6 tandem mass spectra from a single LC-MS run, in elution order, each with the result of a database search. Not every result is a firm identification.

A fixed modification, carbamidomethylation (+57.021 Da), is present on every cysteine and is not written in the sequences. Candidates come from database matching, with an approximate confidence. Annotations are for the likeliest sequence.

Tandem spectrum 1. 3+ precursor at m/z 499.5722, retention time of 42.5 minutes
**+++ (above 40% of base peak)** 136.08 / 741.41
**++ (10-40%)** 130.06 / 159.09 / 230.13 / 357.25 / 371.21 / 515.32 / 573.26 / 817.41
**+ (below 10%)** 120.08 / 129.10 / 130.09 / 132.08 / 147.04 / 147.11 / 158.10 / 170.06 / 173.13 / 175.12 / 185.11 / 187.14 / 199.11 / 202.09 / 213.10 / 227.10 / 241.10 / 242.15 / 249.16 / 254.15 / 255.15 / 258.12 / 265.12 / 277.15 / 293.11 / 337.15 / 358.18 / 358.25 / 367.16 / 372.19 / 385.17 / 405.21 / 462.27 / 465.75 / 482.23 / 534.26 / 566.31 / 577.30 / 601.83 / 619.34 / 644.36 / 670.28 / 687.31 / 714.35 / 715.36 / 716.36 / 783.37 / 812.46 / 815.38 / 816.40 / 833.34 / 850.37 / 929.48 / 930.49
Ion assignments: y1 +K (147.11); y3 +N[Ammonia-loss]Q (372.19); y5 +SN (573.26); y6 +N (687.31); y7 +Y (850.37); y8^2+ +I (482.23); b2 +YL (277.15); b3 +Q (405.21); b4 +E (534.26); y1-18 (129.10); y1-17 (130.09); y6-17 (670.28); y7-17 (833.34); a2 (249.16); Imm-Y (136.08)
Suggested sequence: YLQEIYNSNN[Ammonia-loss]QK
Confidence in the match: unlikely, 30%
Other possibilities: YLQEIYNSN[Ammonia-loss]NQK (unlikely, 20%); YLQEIYNSNNQ[Ammonia-loss]K (unlikely, 20%)
These differ only in where the modification sits.

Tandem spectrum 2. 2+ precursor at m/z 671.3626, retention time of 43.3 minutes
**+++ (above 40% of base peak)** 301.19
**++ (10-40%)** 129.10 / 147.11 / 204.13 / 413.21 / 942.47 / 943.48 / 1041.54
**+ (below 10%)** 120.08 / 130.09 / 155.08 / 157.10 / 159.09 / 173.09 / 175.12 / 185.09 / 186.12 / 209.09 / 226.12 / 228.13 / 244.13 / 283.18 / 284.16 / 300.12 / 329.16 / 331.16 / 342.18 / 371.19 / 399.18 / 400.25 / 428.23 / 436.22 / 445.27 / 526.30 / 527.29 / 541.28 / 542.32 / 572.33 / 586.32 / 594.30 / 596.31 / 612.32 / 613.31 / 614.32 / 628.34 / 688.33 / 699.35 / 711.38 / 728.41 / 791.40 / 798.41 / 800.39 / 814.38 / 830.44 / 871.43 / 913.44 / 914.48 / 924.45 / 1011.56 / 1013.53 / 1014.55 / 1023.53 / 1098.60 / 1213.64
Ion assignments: y1 +K (147.11); y2 +G (204.13); y3 +P (301.19); y4 +V (400.25); y6 +AA (542.32); y7 +W (728.41); y10 +PSV (1011.56); y11 +S (1098.60); b2 +KD (244.13); b3 +S (331.16); b6 +PSV (614.32); b7 +W (800.39); b8 +A (871.43); b8^2+ (436.22); b9 +A (942.47); b10 +V (1041.54); y1-18 (129.10); y1-17 (130.09); y2-18 (186.12); y3-18 (283.18); y3-17 (284.16); y7-17 (711.38); b2-18 (226.12); b6-18 (596.31); b9-18 (924.45); b10-18 (1023.53); a6 (586.32); internal PG (155.08); internal SP-28 (157.10); internal SP (185.09); internal DSP (300.12); internal WAA (329.16); internal SPSV (371.19); internal VWAA (428.23); internal PSVWA (541.28); internal PSVWAA (612.32); Imm-W (159.09)
Suggested sequence: KDSPSVWAAVPGK
Confidence in the match: confident, 99%
Mods: none
Explained intensity: 77%
Species: Homo sapiens
Residues the ladder does not order: K1-D2, P4-V6

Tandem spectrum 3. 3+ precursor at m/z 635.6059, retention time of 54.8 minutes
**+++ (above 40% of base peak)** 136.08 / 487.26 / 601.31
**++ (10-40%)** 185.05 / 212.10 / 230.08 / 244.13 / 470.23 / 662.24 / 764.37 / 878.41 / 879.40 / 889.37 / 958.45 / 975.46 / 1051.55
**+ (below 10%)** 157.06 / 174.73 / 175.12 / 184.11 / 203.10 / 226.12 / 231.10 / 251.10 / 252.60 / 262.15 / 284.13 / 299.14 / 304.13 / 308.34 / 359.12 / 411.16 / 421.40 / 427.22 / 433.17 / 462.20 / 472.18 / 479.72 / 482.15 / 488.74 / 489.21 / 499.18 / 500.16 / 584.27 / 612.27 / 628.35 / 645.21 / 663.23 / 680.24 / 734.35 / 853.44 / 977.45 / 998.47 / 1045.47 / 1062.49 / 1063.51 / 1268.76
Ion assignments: y1 +R (175.12); y2 +S (262.15); y4 +PQ (487.26); y4^2+ (244.13); y5 +N (601.31); y6 +Y (764.37); y7 +N (878.41); y8 +P (975.46); y9 +S (1062.49); b2 +NN[Deamidated] (230.08); b3 +E (359.12); b6 +GTY (680.24); y4-17 (470.23); y5-17 (584.27); y8-17 (958.45); y8-17^2+ (479.72); y9-17 (1045.47); b5-18 (499.18); b5-17 (500.16); b6-18 (662.24); b6-17 (663.23); internal PN-28 (184.11); internal PN (212.10); internal PQ (226.12); internal YS (251.10); internal YSPN (462.20); internal PNYN (489.21); Imm-Y (136.08)
Suggested sequence: NN[Deamidated]EGTYYSPNYNPQSR
Confidence in the match: likely, 65%
Other possibilities: N[Deamidated]NEGTYYSPNYNPQSR (unlikely, 35%)
These differ only in where the modification sits.
Species: Homo sapiens

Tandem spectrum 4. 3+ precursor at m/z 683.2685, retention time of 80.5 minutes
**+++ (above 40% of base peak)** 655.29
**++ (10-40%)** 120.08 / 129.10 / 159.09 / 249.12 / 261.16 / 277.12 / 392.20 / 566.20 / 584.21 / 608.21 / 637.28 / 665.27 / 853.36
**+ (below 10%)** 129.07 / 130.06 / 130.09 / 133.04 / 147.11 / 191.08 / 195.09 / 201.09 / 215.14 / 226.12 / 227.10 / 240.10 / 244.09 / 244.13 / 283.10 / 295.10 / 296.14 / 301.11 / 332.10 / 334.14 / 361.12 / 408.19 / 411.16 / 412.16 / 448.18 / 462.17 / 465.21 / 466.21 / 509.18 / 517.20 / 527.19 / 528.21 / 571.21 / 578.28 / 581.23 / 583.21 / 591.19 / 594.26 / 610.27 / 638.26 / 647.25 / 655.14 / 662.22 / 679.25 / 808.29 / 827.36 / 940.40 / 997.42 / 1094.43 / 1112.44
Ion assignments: y1 +K (147.11); y2 +N (261.16); y3 +M (392.20); y4 +W[Dioxidation] (610.27); y6 +GW (853.36); y7 +S (940.40); y8 +G (997.42); y9 +D (1112.44); b2 +FE (277.12); b3 +G (334.14); b4 +N (448.18); b5 +C (608.21); b6 +A (679.25); b7 +E (808.29); y1-18 (129.10); y1-17 (130.09); y2-17 (244.13); y9-18 (1094.43); b5-17 (591.19); b6-17 (662.22); a2 (249.12); internal EGN-18 (283.10); internal EGN (301.11); internal GNC (332.10); internal CAE (361.12); Imm-F (120.08); Imm-C(cam) (133.04); Imm-W (159.09)
Suggested sequence: FEGNCAEQDGSGWW[Dioxidation]MNK
Confidence in the match: possible, 45%
Other possibilities: FEGNCAEQDGSGW[Dioxidation]WMNK (possible, 40%)
These differ only in where the modification sits.
Species: Homo sapiens

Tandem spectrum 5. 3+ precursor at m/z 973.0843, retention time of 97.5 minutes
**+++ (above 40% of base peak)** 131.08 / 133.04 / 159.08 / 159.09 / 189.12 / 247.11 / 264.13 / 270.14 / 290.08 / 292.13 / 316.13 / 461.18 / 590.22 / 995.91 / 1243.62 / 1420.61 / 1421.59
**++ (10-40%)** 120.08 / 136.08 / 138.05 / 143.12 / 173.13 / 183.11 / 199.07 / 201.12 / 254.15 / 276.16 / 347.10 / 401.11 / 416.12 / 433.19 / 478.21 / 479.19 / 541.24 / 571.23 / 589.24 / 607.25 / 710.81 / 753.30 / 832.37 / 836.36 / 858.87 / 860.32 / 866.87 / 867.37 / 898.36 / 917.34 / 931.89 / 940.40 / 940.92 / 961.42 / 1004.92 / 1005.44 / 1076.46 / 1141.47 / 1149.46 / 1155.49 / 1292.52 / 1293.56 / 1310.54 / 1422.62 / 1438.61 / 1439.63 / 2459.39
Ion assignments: y2 +AV (189.12); y3 +S (276.16); b2 +QY (292.13); b3 +W (478.21); b4 +E (607.25); b6 +YQ (898.36); b9 +FQH (1310.54); b10 +Q (1438.61); b14^2+ (940.40); b15^2+ +E (1004.92); b17^2+ +CE (1149.46); b3-17 (461.18); b4-18 (589.24); b4-17 (590.22); b5-17 (753.30); b8-18 (1155.49); b9-18 (1292.52); b10-18 (1420.61); b10-17 (1421.59); b10-18^2+ (710.81); b13-18^2+ (866.87); b13-17^2+ (867.37); b14-17^2+ (931.89); b15-18^2+ (995.91); a2 (264.13); internal SA-28 (131.08); internal SA (159.08); internal SL-28 (173.13); internal SL-18 (183.11); internal SL (201.12); internal EC (290.08); internal WE (316.13); internal CEG (347.10); internal YWE (479.19); internal QFQH (541.24); internal PSQEE (571.23); Imm-F (120.08); Imm-C(cam) (133.04); Imm-Y (136.08); Imm-W (159.09)
Suggested sequence: QYWEYQFQHQPSQEECEGSSLSAV
Confidence in the match: probable, 90%
Mods: only the fixed ones
Explained intensity: 72%
Species: Homo sapiens
Residues the ladder does not order: Q1-Y2, Y5-Q6, F7-H9, P11-E14, C16-E17, G18-L21, A23-V24

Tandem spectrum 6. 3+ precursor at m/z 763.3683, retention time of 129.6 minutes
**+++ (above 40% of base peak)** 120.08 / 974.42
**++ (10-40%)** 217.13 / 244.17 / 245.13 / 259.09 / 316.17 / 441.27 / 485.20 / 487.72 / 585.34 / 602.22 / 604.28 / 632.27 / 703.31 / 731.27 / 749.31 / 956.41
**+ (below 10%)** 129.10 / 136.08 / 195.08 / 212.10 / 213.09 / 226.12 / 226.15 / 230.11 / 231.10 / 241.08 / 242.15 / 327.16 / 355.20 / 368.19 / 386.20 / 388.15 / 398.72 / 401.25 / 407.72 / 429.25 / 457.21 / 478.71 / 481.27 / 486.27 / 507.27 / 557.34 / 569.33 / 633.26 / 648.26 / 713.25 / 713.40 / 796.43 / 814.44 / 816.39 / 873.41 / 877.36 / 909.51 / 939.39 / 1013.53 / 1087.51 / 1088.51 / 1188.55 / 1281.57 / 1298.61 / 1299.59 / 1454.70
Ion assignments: none
Suggested sequence: no reliable match

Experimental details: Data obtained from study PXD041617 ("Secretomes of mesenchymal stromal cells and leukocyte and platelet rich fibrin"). Sample organism: Homo sapiens. The study compares the secreted proteome of human bone marrow mesenchymal stromal cells with that of leukocyte- and platelet-rich fibrin, an established growth-factor therapy, in the context of wound healing and regeneration. Conditioned media from three donors per group were analysed by label-free quantitative proteomics, with an additional pooled sample per group. Conditioned media (48 h supplement-free culture or L-PRF), 3 kDa ultrafiltration, BCA assay, 10 µg protein trypsin digested; 0.5 µg peptides on Ultimate 3000 nano-LC with Orbitrap Exploris 480, label-free quantitation. Recorded for this sample: material: L-PRF conditioned medium; extract: conditioned medium, 3 kDa ultrafiltration. Peptides were generated by digestion with trypsin. The spectra were recorded with HCD fragmentation.